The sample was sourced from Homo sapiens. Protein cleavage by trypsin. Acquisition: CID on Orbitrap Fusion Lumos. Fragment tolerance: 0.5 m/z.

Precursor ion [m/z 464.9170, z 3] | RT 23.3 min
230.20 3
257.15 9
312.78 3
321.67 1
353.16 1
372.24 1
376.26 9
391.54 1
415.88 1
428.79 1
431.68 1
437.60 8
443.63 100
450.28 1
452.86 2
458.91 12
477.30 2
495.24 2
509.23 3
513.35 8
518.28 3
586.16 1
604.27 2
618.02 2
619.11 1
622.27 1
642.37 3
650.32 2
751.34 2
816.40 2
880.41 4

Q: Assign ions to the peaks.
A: 376.26 y1 +K[+229.1629], 513.35 y2 +H, 257.15 y2 2+, 642.37 y3 +E, 751.34 b4, 880.41 b5 +E, 509.23 b6 2+ +H, 495.24 y2-H2O, 458.91 precursor-H2O 3+

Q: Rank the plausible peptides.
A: {"[+229.1629]-SM[+15.9949]WTEHK[+229.1629]": "99%"}